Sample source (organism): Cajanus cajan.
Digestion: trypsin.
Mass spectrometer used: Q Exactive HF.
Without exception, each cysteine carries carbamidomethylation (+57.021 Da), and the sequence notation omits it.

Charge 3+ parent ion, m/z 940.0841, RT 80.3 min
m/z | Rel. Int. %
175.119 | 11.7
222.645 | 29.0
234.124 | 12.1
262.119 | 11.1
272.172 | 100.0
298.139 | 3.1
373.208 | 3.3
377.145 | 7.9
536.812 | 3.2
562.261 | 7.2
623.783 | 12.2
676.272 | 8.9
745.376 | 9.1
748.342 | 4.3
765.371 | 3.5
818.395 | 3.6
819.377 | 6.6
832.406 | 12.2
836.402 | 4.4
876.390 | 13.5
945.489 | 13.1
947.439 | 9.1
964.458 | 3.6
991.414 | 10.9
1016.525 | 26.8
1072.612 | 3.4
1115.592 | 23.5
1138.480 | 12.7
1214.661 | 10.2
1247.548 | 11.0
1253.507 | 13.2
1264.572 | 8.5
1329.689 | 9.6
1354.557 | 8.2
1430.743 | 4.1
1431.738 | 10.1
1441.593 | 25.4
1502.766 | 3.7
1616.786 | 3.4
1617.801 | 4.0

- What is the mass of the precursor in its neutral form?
  2817.230 Da, obtained as 3 × (m/z − 1.00728).

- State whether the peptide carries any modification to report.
  No modification to report.

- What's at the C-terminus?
  Arginine, written R.

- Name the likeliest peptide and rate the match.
  QALEHWAQENGISTDFDSLCEDPR
Estimated probability: 0.99

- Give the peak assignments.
  272.172 is y2; 1441.593 is y12; 876.390 is y7; 1253.507 is y10; 1138.480 is y9; 623.783 is b11-H2O^2; 175.119 is y1; 1247.548 is b11-NH3; 991.414 is y8; 947.439 is b8-NH3; 676.272 is y5; 1264.572 is b11; 1354.557 is y11; 562.261 is b5-NH3; 819.377 is b7-NH3; 836.402 is b7; 748.342 is b6-NH3; 964.458 is b8; 818.395 is b7-H2O; 765.371 is b6

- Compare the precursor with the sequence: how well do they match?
  m/z (calc) = 940.0840; error = +0.2 ppm.

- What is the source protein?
  Long-chain-fatty-acid--CoA ligase (KK1_025360, A0A151SCT1), residues 567 to 590; number of other genes with the same peptide: 1.